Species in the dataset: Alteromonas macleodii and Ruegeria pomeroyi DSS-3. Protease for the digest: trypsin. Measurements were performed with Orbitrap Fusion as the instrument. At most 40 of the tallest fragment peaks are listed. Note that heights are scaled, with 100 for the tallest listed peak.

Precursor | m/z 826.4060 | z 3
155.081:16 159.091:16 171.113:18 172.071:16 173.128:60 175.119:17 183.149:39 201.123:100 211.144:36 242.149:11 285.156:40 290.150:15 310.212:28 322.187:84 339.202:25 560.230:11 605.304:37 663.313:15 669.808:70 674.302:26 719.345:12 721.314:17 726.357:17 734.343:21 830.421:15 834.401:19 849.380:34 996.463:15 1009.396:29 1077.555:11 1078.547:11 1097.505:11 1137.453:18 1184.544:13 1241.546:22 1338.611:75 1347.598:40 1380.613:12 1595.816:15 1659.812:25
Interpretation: FAALGMQIAAGVPLQC(+57.02)DEPADFR, 90%
Modified residues: carbamidomethylation on C16
Elemental formula: C109H169N29O33S2
Cleavages seen: 10 of 22
Organism: Ruegeria pomeroyi
Order taken from the database: F1-A3, L4-Q7, I8-V12, P13-L14, P19-D21
Peak assignments: 175.119: y1, 322.187: y2, 605.304: y5, 734.343: y6, 849.380: y7, 1009.396: y8, 1137.453: y9, 1347.598: y11, 674.302: y11++, 290.150: b3, 719.345: b7, 560.230: y9-H2O++, 242.149: internal ALG, 310.212: internal VPL, 339.202: internal PLQ